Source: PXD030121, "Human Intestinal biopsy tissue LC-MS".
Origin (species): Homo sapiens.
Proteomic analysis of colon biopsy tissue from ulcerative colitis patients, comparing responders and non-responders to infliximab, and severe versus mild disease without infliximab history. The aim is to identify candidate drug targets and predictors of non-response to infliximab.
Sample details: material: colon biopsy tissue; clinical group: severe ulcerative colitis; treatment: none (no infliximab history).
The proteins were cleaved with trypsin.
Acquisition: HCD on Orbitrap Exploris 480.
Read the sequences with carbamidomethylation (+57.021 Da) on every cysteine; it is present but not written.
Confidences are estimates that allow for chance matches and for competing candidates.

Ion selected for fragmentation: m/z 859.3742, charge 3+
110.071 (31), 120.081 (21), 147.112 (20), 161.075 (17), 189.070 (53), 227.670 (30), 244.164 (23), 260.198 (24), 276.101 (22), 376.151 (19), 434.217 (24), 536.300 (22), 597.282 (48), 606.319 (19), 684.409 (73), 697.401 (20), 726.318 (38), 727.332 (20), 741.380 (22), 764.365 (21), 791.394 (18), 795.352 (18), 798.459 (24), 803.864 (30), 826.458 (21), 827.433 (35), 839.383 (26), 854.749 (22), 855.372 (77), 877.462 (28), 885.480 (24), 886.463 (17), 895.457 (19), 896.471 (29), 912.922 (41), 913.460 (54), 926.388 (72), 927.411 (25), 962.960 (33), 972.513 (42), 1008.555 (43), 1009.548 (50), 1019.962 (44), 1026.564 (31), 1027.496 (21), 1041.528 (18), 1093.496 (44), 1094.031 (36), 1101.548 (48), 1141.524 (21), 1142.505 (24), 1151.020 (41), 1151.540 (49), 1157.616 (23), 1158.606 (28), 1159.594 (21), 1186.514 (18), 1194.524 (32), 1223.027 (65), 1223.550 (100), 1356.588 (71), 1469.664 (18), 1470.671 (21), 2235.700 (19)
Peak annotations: y3 (434.217), y4 (597.282), y5 (726.318), y6 (855.372), y7 (926.388), y11 (1356.588), y12 (1469.664), y13^2 (803.864), y14^2 (839.383), y15^2 (912.922), y17^2 (1019.962), y18^2 (1093.496), y19^2 (1151.020), y20^2 (1194.524), y21^2 (1223.027), b2 (189.070), b3 (276.101), y13-NH3^2 (795.352), y19-NH3^2 (1142.505), a2 (161.075), Imm-H (110.071), Imm-F (120.081), y12 13C (1470.671)
Call: MGSDFDVFAHITNNTAEEYVCR
Match confidence: 99%
PTMs: only the fixed ones; Formula: C110H162N30O38S2; Error: -3.9 ppm; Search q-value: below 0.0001; Neutral mass: 2575.101 Da